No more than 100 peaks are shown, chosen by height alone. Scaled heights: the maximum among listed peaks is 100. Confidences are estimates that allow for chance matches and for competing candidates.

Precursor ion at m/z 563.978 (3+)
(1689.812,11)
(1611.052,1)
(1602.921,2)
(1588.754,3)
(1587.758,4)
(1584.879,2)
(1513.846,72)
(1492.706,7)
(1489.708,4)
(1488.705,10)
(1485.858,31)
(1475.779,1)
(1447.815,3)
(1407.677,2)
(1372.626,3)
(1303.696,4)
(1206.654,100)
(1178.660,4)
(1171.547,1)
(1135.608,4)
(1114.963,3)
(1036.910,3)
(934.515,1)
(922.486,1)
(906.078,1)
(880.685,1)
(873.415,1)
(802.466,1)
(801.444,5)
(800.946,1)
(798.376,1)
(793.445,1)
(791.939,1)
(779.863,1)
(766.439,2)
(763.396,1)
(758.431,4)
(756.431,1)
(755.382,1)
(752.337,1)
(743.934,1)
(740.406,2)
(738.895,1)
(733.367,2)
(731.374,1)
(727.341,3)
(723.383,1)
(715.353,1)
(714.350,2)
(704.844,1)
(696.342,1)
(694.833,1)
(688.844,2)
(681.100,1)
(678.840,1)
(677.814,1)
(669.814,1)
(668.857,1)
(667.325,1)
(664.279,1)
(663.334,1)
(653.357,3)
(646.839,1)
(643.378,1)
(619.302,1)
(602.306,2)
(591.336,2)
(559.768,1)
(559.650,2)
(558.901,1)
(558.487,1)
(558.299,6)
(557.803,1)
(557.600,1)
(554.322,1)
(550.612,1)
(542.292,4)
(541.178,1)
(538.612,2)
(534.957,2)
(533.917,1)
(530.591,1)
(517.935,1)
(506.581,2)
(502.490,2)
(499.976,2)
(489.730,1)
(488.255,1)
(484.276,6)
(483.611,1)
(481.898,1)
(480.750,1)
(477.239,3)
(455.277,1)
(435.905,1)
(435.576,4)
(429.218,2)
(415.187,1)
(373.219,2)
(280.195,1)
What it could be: none found
Observed mass: 1688.912 Da

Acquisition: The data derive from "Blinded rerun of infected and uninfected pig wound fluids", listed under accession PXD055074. Sample: Sus scrofa domesticus. Sample details: material: wound fluid from dressing; time: 24 hours post infection (day 1); extract: endogenous peptides (30 kDa filtrate). Protease for the digest: trypsin. Measurements were performed with timsTOF HT as the instrument.